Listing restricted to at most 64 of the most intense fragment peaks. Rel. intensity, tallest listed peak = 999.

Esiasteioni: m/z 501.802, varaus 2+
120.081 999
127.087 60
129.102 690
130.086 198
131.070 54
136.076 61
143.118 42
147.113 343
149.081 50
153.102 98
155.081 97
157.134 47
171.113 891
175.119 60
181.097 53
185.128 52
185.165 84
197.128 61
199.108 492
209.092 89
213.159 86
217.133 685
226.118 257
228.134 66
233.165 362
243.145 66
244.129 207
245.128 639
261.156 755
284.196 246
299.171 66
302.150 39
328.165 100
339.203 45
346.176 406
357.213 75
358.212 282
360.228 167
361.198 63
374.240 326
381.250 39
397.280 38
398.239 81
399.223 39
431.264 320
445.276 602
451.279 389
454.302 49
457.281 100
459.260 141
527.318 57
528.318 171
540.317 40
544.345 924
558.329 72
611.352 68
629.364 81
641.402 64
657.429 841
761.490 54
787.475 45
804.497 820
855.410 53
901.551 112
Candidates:
  TPFIVALNK - 0.99
Chemical formula: C48H79N11O12; Calculated mass: 1001.5910 Da; Matched intensity: 89%; Measured neutral mass: 1001.589 Da; Order not shown by the fragments: none
Peak annotations:
F immonium	120.08
y5	544.35
a2	171.11
y6	657.43
y7	804.50
y2	261.16
y1-H2O	129.10
int PF-CO	217.13
int PF	245.13
y4	445.28
b2	199.11
b3	346.18
y8^2+	451.28
y1	147.11
y3	374.24
a4	431.26
int PFI	358.21
int IVA	284.20
y2-NH3	244.13
y1-NH3	130.09
int PFIVA	528.32
int FIV	360.23
b4	459.26
y8	901.55
b3-H2O	328.17
int PFIV	457.28
int IV	213.16
int IV-CO	185.17
b6	629.36
int VALN	398.24
y3-NH3	357.21
b5	558.33
b6-H2O	611.35
int LN	228.13
int ALN	299.17
y2-H2O	243.15
int PFIVAL	641.40
y5-NH3	527.32
b2-H2O	181.10
int AL	185.13
int AL-CO	157.13
y7-NH3	787.48
b5-H2O	540.32
int IVAL	397.28

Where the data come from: The sample was prepared from Marchantia polymorpha. Proteins were subjected to digestion with trypsin. Instrument: Orbitrap Exploris 480 (fragmentation by HCD).